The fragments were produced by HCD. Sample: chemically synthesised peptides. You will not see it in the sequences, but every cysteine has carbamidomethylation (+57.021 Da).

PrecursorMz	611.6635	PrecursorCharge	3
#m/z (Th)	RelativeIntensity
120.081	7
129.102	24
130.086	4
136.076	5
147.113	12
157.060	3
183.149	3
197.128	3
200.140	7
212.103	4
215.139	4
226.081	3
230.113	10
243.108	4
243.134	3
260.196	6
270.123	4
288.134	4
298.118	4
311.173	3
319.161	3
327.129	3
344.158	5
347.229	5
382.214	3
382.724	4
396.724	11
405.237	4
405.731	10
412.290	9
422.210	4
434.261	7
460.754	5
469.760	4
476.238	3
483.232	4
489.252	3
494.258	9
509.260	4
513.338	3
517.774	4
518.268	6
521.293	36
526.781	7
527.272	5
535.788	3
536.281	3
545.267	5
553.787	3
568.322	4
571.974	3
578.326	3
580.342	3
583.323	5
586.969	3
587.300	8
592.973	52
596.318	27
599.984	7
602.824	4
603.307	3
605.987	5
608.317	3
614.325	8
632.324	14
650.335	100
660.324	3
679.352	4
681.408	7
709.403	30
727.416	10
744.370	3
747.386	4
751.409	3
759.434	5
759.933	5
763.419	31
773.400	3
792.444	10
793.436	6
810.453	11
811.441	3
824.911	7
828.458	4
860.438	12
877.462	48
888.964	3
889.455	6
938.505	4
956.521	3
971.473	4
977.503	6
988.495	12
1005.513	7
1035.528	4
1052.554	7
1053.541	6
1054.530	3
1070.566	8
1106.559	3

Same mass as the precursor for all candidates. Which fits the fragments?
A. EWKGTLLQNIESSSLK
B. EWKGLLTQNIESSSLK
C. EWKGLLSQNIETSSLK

Pick B, EWKGLLTQNIESSSLK.

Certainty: 0.99
Annotated peaks:
m/z 129.102: y1-H2O
m/z 130.086: y1-NH3
m/z 147.113: y1
m/z 197.128: internal LT-H2O
m/z 212.103: internal TQ-H2O
m/z 215.139: internal LT
m/z 230.113: internal TQ
m/z 243.108: internal QN
m/z 243.134: internal IE
m/z 260.196: y2
m/z 288.134: a2
m/z 298.118: b2-H2O
m/z 344.158: internal TQN
m/z 347.229: y3
m/z 382.214: y7(2+)
m/z 405.731: b7-H2O(2+)
m/z 412.290: internal KGLL
m/z 434.261: y4
m/z 469.760: b8-H2O(2+)
m/z 483.232: b4-H2O
m/z 494.258: y9-H2O(2+)
m/z 521.293: y5
m/z 526.781: b9-H2O(2+)
m/z 527.272: b9-NH3(2+)
m/z 535.788: b9(2+)
m/z 553.787: y10(2+)
m/z 583.323: b10-H2O(2+)
m/z 596.318: b5-H2O
m/z 605.987: prec-NH3(3+)
m/z 614.325: b5
m/z 632.324: y6-H2O
m/z 650.335: y6
m/z 709.403: b6-H2O
m/z 727.416: b6
m/z 759.434: y14(2+)
m/z 759.933: y14(2+) isotope
m/z 763.419: y7
m/z 810.453: b7-H2O
m/z 811.441: b7-NH3
m/z 828.458: b7
m/z 860.438: y8-NH3
m/z 877.462: y8
m/z 938.505: b8-H2O
m/z 956.521: b8
m/z 988.495: y9-NH3
m/z 1005.513: y9
m/z 1052.554: b9-H2O
m/z 1053.541: b9-NH3
m/z 1070.566: b9
m/z 1106.559: y10